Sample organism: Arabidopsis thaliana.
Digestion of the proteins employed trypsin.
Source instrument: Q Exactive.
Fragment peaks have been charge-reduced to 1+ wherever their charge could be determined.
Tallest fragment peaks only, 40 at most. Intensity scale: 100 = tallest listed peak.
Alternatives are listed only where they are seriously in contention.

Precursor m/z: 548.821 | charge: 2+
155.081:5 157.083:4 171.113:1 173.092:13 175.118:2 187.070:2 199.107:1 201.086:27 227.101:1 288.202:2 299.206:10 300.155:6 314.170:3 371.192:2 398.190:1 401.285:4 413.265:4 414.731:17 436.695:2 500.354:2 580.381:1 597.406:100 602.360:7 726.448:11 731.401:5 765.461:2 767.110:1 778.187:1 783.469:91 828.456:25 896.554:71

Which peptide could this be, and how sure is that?
AELGEPVILR
Certainty: secure, 99%
Runners-up: nothing close

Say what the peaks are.
int LG	171.113
a2	173.092
y1	175.118
int GE	187.070
int EP-CO	199.107
b2	201.086
int EP	227.101
y2	288.202
y5++	299.206
int ELG	300.155
b3	314.170
b4	371.192
y3	401.285
y4	500.354
y5-NH3	580.381
y5	597.406
y6	726.448
y7-H2O	765.461
y7	783.469
y8	896.554

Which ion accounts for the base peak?
The ion observed at m/z 597.406 is y5. It represents the last 5 residues (PVILR), charge 1+.

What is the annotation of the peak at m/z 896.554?
Identity of m/z 896.554: y8 - the last 8 residues (LGEPVILR), charge 1+.

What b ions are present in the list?
b2, b3 and b4.

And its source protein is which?
Protein TPLATE (TPLATE, F4J8D3), residues 895 to 904; number of other genes with the same peptide: 1.